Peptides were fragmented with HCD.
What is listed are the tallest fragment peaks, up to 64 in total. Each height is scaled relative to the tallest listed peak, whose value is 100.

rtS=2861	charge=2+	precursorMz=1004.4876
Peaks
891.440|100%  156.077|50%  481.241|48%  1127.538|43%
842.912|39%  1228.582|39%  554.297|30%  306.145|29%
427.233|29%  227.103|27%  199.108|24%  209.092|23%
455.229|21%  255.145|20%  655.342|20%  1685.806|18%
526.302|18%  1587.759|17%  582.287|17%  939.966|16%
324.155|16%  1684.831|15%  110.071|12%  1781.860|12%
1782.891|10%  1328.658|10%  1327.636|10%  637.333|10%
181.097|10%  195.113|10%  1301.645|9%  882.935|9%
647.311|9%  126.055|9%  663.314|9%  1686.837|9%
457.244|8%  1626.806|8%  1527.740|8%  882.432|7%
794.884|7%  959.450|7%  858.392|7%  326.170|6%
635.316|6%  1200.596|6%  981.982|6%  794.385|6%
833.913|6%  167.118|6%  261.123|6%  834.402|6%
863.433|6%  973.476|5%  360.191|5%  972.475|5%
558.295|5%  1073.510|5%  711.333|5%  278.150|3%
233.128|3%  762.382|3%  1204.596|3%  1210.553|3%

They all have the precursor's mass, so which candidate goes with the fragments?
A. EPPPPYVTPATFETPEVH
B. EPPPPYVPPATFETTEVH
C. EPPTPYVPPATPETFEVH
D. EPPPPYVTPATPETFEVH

Candidate A: EPPPPYVTPATFETPEVH. Series b and y, matched ions: 20 for A, 13 for B, 12 for C and 16 for D.

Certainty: 99%
Identified fragments: 891.440 = y16 2+, 156.077 = y1, 481.241 = y4, 1127.538 = y10, 842.912 = y15 2+, 1228.582 = y11, 554.297 = internal PPPYV, 306.145 = b3-H2O, 227.103 = b2, 199.108 = a2, 209.092 = b2-H2O, 455.229 = internal PPPY, 255.145 = y2, 655.342 = internal PPPYVT, 1587.759 = y14, 582.287 = y5, 939.966 = y17 2+, 324.155 = b3, 1684.831 = y15, 110.071 = imm H, 1781.860 = y16, 1327.636 = y12, 195.113 = internal PP, 882.935 = y16-H2O 2+ isotope, 663.314 = b6-H2O, 457.244 = internal PPYV, 1527.740 = b14, 882.432 = y16-H2O 2+, 794.884 = y14 2+ isotope, 959.450 = y8, 858.392 = y7, 326.170 = internal PEV, 794.385 = y14 2+, 833.913 = y15-H2O 2+, 167.118 = internal PP-CO, 261.123 = internal PY, 863.433 = b8-H2O, 360.191 = internal PYV, 558.295 = internal PPYVT, 711.333 = y6, 233.128 = internal PY-CO, 762.382 = b7-H2O